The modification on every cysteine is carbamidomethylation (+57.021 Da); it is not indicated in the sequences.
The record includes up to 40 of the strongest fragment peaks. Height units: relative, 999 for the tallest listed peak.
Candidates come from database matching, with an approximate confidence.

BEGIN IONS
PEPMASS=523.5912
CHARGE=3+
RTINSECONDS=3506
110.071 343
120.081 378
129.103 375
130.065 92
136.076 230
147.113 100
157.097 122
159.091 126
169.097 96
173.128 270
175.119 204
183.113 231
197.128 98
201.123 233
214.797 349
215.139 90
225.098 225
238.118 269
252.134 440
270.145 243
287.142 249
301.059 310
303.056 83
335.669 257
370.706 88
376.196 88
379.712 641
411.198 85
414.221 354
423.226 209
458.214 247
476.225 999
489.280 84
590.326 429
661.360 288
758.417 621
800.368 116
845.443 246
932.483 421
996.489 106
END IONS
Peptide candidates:
1) HSPPGPPVMVEM[Oxidation]FK (possible)
2) HSPPGPPVM[Oxidation]VEMFK (unlikely)
The doubt is over which residue is modified.
Protein's organism: Mus musculus
Matched peaks (top candidate): imm. H (110.071), imm. F (120.081), y1-H2O (129.103), y1 (147.113), b2 (225.098), internal PPG (252.134), b6 2+ (287.142), b7 2+ (335.669), b8-H2O 2+ (376.196), b5-H2O (458.214), b5 (476.225), y6 (800.368), y8 (996.489)

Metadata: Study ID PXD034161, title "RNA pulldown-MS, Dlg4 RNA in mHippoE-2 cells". The material is from Mus musculus. Biotinylated synthetic RNA baits (A or m6A) on streptavidin-agarose incubated with mHippoE-2 cell lysate, washed at least five times, eluted with free biotin; LC-MS/MS on Q Exactive HF. Experimental condition: strain: mHippoE-2; material: hippocampal cell line lysate; extract: RNA pulldown, streptavidin-agarose, biotin elution. Digestion was done with trypsin. Measurements were performed with Q Exactive HF as the instrument.